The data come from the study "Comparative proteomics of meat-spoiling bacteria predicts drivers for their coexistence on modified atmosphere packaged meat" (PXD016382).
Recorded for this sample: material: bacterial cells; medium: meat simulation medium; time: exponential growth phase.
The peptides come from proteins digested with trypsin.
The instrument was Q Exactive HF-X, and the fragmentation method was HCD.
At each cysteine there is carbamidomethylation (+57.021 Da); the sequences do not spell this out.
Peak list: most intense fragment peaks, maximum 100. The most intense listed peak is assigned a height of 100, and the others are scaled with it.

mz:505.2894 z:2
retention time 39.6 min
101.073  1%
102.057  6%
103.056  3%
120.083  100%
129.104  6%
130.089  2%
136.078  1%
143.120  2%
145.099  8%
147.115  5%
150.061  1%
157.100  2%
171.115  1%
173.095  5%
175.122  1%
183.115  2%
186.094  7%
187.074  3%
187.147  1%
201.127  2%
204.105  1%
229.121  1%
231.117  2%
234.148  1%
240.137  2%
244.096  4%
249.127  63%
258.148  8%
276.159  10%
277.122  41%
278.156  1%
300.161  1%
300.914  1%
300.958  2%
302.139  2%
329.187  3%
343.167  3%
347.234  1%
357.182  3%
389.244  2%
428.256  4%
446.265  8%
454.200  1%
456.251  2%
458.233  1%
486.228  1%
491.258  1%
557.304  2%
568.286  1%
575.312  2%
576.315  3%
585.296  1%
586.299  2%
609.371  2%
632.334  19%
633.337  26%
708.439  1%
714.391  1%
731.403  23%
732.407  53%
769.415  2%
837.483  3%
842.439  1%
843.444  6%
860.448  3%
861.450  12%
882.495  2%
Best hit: TAEVYVLSK - leaning
Precursor neutral mass: 1008.564 Da
Matched peaks: 147.115 = y1, 234.148 = y2, 347.234 = y3, 609.371 = y5, 708.439 = y6, 837.483 = y7, 173.095 = b2, 302.139 = b3, 129.104 = y1-H2O, 130.089 = y1-NH3, 145.099 = a2, 102.057 = Imm-E, 136.078 = Imm-Y